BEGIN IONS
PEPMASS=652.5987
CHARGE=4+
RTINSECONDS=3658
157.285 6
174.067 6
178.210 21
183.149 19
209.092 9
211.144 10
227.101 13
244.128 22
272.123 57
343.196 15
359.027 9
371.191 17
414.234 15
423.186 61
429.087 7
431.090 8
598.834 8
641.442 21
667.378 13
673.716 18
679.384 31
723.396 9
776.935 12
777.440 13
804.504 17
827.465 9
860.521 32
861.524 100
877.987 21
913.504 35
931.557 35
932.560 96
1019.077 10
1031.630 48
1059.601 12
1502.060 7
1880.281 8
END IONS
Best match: EPVDMPLATTTALAHGVWLRPFGK
Confidence: highly likely, 90%
Modified residues: none
Formula: C120H187N31O32S
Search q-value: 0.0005
Protein match: Adenosylmethionine-8-amino-7-oxononanoate aminotransferase (bioA, I7FDI4)
Residues: 379-402
Organism: Mycolicibacterium smegmatis
Order not fixed by the main ion series: E1-P2, V3-M5, P6-L7, T11-A14, G16-K24
Annotated peaks:
b2-H2O: 209.092
b2: 227.101
b4-H2O: 423.186
y10 2+: 598.834
y19 3+: 679.384
y14 2+: 776.935
y14 2+ iso1: 777.440
y15 2+: 827.465
y16 2+: 877.987
y17 2+: 913.504
y9: 1059.601

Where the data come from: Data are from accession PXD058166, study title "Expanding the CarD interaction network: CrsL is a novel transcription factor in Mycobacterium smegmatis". The specimen is from Mycolicibacterium smegmatis. Conditions of this sample: material: cells; genotype: CarD-FLAG; treatment: anhydrotetracycline induction; dose: 1 ng/mL anhydrotetracycline; time: stationary phase (24 h); medium: Middlebrook 7H9 with 0.2% glycerol and 0.05% Tween 80; extract: anti-FLAG immunoprecipitation eluate. The protease here was trypsin. The mass spectrometer used was Orbitrap Fusion Lumos, with HCD as the fragmentation method.